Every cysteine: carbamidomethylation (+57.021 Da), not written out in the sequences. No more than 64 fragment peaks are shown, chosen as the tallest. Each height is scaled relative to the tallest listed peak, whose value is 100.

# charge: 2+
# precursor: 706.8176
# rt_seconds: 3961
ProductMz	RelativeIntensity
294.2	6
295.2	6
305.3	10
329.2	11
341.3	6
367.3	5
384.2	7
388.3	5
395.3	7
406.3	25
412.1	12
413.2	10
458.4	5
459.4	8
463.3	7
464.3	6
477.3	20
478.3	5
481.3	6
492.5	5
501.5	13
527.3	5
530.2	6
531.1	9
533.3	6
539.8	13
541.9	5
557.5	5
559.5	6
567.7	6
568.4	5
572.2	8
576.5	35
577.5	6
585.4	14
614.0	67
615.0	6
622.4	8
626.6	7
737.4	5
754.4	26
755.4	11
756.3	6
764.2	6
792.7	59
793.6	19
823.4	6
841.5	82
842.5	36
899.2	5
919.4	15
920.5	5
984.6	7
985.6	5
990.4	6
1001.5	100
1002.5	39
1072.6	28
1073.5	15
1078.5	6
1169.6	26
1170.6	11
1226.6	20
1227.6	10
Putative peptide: WGPACSNYATGTK (prob. 99%)
Mods: only the fixed ones
Elemental formula: C61H89N17O20S
Explained intensity: 73%
Backbone bonds with an ion: 9 of 12
Protein match: Transglycosylase SLT domain-containing protein (Bd1220, Q6MNM6)
Protein's organism: Bdellovibrio bacteriovorus
Neutral mass: 1411.621 Da
Assignments:
  305.3 y3
  341.3 b3
  384.2 a4
  388.3 y4-H2O
  406.3 y4
  412.1 b4
  459.4 y5-H2O
  477.3 y5
  478.3 y5 isotope
  501.5 y9++
  572.2 b5
  576.5 y11-H2O++
  585.4 y11++
  614.0 y12++
  622.4 y6-H2O
  737.4 y7-NH3
  754.4 y7
  755.4 y7 isotope
  823.4 y8-H2O
  841.5 y8
  842.5 y8 isotope
  919.4 b8-NH3
  920.5 b8-NH3 isotope
  984.6 y9-NH3
  985.6 y9-NH3 isotope
  990.4 b9-NH3
  1001.5 y9
  1002.5 y9 isotope
  1072.6 y10
  1073.5 y10 isotope
  1169.6 y11
  1170.6 y11 isotope
  1226.6 y12
  1227.6 y12 isotope

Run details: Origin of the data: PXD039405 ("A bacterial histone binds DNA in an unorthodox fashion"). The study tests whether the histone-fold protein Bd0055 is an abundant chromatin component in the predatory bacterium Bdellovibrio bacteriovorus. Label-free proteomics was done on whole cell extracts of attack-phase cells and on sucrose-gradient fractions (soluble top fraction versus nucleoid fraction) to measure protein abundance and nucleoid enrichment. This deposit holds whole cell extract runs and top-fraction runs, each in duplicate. Proteins were digested with trypsin. MS2 fragmentation method: CID. MS2 resolution: low (0.5 m/z tolerance).